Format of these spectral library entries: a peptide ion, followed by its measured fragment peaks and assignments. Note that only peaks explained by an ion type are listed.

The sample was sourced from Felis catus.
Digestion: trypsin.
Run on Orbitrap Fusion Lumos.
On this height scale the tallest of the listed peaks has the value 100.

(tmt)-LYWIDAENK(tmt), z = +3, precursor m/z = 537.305
[102.055, 7] <imm E>
[136.075, 4] <imm Y>
[159.076, 8] <DA-CO internal>
[159.091, 18] <imm W>
[187.071, 5] <DA internal>
[201.086, 5] <AE internal>
[201.123, 2] <ID-CO internal>
[229.117, 10] <ID internal>
[230.169, 32] <whole tag>
[315.258, 6] <a1>
[316.113, 3] <DAE internal>
[343.253, 23] <b1>
[376.274, 30] <y1>
[415.195, 2] <WID internal>
[472.305, 1] <y2-H2O>
[473.289, 10] <y2-NH3>
[478.321, 10] <a2>
[490.316, 68] <y2>
[506.315, 63] <b2>
[601.345, 9] <y3-H2O>
[602.331, 5] <y3-NH3>
[619.357, 25] <y3>
[664.398, 20] <a3>
[672.383, 3] <y4-H2O>
[690.393, 19] <y4>
[692.393, 100] <b3>
[777.478, 3] <a4>
[787.411, 6] <y5-H2O>
[788.397, 5] <y5-NH3>
[805.419, 23] <y5>
[805.483, 8] <b4>
[918.500, 2] <y6>
[920.500, 53] <b5>
[991.536, 9] <b6>
[1120.574, 3] <b7>
Confidence: confident

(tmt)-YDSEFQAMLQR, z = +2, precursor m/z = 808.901
[101.070, 6] <imm Q>
[102.055, 5] <imm E>
[120.080, 14] <imm F>
[136.075, 9] <imm Y>
[175.118, 21] <y1>
[230.169, 100] <whole tag>
[393.232, 7] <b1>
[508.258, 21] <b2>
[724.331, 27] <b4>
[871.400, 12] <b5>
[893.466, 15] <y7>
[999.455, 16] <b6>
[1070.494, 25] <b7>
[1109.537, 42] <y9>
[1201.529, 12] <b8>
[1224.561, 16] <y10>
Confidence: confident

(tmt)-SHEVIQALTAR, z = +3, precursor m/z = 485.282
[101.070, 5] <imm Q>
[102.054, 19] <imm E>
[110.071, 30] <imm H>
[112.086, 4] <imm R-NH3>
[155.081, 3] <TA-H2O internal>
[158.092, 7] <y1-NH3>
[173.091, 3] <TA internal>
[175.118, 19] <y1>
[215.138, 3] <LT internal>
[227.633, 23] <b2++>
[229.129, 6] <y2-NH3>
[230.169, 17] <whole tag>
[242.149, 6] <IQ internal>
[246.155, 6] <y2>
[267.108, 11] <HE internal>
[292.154, 100] <b3++>
[313.185, 7] <IQA internal>
[317.202, 7] <b1>
[321.190, 8] <y6-H2O++>
[330.178, 10] <y3-NH3>
[341.689, 42] <b4++>
[347.203, 13] <y3>
[398.229, 5] <b5++>
[426.265, 11] <a2>
[436.250, 4] <b2-H2O>
[454.260, 63] <b2>
[460.286, 19] <y4>
[462.264, 11] <b6++>
[531.324, 49] <y5>
[555.307, 10] <a3>
[583.302, 76] <b3>
[641.370, 8] <y6-H2O>
[642.354, 20] <y6-NH3>
[654.376, 8] <a4>
[659.381, 68] <y6>
[682.370, 42] <b4>
[772.465, 42] <y7>
[795.452, 14] <b5>
[871.533, 8] <y8>
Confidence: confident